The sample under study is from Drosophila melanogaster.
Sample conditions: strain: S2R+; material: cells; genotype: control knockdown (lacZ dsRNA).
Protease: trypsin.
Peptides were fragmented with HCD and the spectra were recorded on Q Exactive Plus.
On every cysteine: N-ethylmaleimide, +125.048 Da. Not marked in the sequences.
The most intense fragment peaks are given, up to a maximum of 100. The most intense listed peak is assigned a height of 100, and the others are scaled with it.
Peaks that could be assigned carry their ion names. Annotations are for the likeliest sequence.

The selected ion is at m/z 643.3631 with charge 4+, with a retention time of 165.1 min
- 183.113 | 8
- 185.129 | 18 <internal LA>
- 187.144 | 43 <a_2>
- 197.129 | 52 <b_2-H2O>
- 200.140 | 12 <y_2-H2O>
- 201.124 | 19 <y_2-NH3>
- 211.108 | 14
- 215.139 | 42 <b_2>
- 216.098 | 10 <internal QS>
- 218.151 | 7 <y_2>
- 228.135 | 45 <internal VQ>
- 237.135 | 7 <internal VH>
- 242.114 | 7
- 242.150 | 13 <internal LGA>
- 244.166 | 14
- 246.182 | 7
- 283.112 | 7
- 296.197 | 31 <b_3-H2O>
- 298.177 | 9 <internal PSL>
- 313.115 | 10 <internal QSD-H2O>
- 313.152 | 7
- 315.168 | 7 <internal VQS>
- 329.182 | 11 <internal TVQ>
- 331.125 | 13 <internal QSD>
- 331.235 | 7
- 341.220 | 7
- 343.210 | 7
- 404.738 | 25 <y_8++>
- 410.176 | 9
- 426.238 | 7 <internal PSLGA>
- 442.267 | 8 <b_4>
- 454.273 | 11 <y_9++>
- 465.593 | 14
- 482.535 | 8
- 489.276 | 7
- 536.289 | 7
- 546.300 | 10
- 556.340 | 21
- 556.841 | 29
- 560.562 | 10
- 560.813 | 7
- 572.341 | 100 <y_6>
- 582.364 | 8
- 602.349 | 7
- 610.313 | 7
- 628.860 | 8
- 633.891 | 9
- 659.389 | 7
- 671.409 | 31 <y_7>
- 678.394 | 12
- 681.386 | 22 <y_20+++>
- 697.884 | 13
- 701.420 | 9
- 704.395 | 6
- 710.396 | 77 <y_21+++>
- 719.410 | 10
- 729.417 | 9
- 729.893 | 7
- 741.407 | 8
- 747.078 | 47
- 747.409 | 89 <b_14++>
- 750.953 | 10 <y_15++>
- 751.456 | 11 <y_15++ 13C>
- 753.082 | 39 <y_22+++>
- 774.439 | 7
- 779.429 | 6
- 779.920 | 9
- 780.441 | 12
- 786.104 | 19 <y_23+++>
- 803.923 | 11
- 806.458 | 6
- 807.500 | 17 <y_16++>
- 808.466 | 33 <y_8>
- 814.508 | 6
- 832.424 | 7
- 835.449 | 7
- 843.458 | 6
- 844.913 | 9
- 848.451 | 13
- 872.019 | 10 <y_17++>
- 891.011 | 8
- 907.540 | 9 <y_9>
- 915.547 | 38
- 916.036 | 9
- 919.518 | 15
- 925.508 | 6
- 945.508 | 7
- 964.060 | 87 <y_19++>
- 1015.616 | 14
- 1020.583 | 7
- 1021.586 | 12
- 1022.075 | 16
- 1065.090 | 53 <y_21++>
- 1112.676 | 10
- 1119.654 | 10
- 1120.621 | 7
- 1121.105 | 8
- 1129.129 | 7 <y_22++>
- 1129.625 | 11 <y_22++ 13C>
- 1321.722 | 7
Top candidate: LTVQSDPSEIGRPLAVVHVPSLGAK
Posterior probability: 0.99
Alternative assignments: none found
Mods: none
Formula: C114H192N32O35
Error: +0.2 ppm
Bond coverage: 14 of 24
Source protein: Mediator of RNA polymerase II transcription subunit 14 (MED14, Q9W0P8)
Location: 338-362
Protein's organism: Drosophila melanogaster
Precursor neutral mass: 2569.423 Da
Residues whose order the peaks leave open: L1-T2, P7-S8, G11-L14, A15-V16, P20-G23, A24-K25
Probably mixed in: ATPVTLVLQDVK, charge 2, m/z 642.38; its peaks: y_2 246.18, y_5 602.35, y_6 701.42, y_7 814.51, y_8 915.55